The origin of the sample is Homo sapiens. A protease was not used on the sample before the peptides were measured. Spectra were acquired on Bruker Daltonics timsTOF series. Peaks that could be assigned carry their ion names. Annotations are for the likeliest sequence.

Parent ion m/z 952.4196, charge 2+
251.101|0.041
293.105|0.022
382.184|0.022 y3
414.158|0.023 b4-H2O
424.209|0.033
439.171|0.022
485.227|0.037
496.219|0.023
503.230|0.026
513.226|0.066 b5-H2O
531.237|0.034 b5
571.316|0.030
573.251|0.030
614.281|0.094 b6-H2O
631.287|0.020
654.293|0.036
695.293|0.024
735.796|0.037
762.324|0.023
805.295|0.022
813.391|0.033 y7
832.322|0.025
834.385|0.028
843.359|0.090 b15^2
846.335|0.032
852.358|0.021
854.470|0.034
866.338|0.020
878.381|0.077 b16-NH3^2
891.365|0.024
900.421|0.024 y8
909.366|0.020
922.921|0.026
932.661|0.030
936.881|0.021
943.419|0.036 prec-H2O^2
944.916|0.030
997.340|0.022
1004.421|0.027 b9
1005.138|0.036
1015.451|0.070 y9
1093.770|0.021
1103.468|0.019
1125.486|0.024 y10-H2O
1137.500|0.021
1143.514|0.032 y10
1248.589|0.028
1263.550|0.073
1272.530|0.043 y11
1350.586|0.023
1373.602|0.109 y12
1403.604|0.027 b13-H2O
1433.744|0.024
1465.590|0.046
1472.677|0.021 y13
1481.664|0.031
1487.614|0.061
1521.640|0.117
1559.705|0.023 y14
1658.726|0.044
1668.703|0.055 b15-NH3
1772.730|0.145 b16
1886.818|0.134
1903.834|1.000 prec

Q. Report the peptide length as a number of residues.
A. Number of residues: 17.

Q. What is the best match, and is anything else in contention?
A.
- SQESVTEQDSKDSTYSL (firm)

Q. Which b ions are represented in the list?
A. b5, b9, b15 and b16.

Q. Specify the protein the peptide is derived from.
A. Immunoglobulin kappa constant (IGKC, P01834), residues 52 to 68 (shared; other genes: 1).

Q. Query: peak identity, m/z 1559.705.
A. At m/z 1559.705: y14, corresponding to the last 14 residues (SVTEQDSKDSTYSL), charge 1+.

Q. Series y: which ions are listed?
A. y3, y7, y8, y9, y10, y11, y12, y13 and y14.